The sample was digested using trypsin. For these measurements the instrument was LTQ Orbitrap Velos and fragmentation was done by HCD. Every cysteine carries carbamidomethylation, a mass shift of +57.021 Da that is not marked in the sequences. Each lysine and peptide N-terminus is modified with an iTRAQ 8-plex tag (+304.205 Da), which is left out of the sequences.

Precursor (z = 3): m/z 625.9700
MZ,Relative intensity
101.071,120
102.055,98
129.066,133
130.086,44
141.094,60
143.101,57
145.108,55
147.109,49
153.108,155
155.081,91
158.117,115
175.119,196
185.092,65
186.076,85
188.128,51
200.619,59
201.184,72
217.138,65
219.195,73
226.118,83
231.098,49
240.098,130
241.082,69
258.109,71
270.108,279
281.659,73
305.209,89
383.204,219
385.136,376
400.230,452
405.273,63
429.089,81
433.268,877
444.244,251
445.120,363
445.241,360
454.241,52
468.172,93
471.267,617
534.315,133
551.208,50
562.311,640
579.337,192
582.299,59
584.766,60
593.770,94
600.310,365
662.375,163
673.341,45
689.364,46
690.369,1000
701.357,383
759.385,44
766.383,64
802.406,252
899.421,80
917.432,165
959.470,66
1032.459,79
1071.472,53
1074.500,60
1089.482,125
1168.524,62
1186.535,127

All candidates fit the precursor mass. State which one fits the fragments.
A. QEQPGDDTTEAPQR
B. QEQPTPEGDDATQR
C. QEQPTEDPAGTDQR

(A)
The b and y ions that match come to 17 for A, 7 for B and 7 for C.

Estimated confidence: very strong, 99%
Peak assignments:
- 101.07: imm(Q)
- 102.06: imm(E)
- 155.08: PG internal
- 175.12: y1
- 200.62: y3(2+)
- 226.12: QP internal
- 231.10: TE internal
- 240.10: EQ-18 internal
- 258.11: EQ internal
- 270.11: PGD internal
- 305.21: intact tag
- 383.20: y3-17
- 385.14: PGDD internal
- 400.23: y3
- 405.27: a1
- 433.27: b1
- 454.24: y4-17
- 471.27: y4
- 534.32: a2
- 562.31: b2
- 582.30: y5-18
- 584.77: y11-18(2+)
- 593.77: y11(2+)
- 600.31: y5
- 662.38: a3
- 673.34: b3-17
- 690.37: b3
- 701.36: y6
- 802.41: y7
- 899.42: y8-18
- 917.43: y8
- 959.47: b6
- 1032.46: y9
- 1071.47: y10-18
- 1074.50: b7
- 1089.48: y10
- 1168.52: y11-18
- 1186.54: y11